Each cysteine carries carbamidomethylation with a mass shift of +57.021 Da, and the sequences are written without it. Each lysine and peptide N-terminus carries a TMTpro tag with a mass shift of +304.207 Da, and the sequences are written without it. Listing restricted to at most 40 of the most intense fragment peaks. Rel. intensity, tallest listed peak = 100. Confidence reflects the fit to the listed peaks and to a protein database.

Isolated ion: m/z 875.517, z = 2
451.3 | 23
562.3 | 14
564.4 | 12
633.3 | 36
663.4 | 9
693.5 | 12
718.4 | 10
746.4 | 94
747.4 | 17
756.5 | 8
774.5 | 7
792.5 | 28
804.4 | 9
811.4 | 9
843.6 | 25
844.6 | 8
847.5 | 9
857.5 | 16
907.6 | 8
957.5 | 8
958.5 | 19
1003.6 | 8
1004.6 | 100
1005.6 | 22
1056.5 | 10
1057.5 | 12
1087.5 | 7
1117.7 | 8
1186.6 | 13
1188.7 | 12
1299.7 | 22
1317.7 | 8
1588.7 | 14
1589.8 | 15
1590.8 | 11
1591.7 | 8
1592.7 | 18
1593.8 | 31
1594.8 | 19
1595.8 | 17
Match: QEAIPDEVIK (99%)
Monoisotopic mass: 1749.0169 Da
Matched intensity: 68%
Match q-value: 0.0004
Species: Homo sapiens
Measured neutral mass: 1749.019 Da
Stretches of unproven order: none
Ions assigned:
  1004.6 y6
  746.4 b4
  633.3 b3
  792.5 y4
  843.6 b5
  451.3 y1
  1005.6 y6 13C
  1299.7 b9
  958.5 b6
  747.4 b4 13C
  562.3 b2
  1186.6 b8
  1188.7 y8
  564.4 y2
  718.4 a4
  663.4 y3
  844.6 b5 13C
  1317.7 y9
  907.6 y5
  1117.7 y7
  1087.5 b7
  774.5 y4-H2O

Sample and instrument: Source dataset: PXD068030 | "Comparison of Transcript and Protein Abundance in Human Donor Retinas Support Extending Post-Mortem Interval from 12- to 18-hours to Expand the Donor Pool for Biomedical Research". The sample material stems from Homo sapiens. Digestion enzyme: trypsin. Run on Orbitrap Eclipse, fragmented with CID. The fragment scans are low resolution (about ±0.5 m/z).